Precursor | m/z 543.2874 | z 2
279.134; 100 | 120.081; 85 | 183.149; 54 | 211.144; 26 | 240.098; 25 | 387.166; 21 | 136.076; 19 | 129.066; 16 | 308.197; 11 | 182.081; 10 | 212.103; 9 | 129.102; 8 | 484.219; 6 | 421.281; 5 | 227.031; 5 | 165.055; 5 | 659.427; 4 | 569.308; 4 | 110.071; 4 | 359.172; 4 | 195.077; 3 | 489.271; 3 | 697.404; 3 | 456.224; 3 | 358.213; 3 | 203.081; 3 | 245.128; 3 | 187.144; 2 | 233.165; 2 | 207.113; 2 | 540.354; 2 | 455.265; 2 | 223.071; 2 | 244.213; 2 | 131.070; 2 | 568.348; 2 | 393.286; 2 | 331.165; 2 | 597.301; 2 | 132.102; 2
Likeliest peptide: [Gln->pyro-Glu]-QQFPIPLPY
How sure: near certain, 99%
Modifications: cyclisation to pyroglutamate on the N-terminus
Formula: C55H76N10O13
Calculated mass: 1084.5593 Da
Explained intensity: 85%
Cleavages seen: 6 of 8
Measured neutral mass: 1084.560 Da
Ion assignments:
mz,ion
120.081,Imm-F
136.076,Imm-Y
182.081,y1
183.149,int(PI-CO)
211.144,int(PI)
212.103,a2
223.071,b2-NH3
240.098,b2
245.128,int(FP)
279.134,y2
308.197,int(PIP)
358.213,int(FPI)
359.172,a3
387.166,b3
421.281,int(PIPL)
455.265,int(FPIP)
456.224,a4
484.219,b4
489.271,y4
569.308,a5
597.301,b5

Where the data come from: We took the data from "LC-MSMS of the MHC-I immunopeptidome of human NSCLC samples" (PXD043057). Sample organism: Homo sapiens. Recorded for this sample: material: lung tumor tissue; clinical group: non-small cell lung carcinoma; extract: MHC class I immunoprecipitation (W6/32), eluted peptides. Undigested sample; no protease applied. The peptides were measured on orbitrap.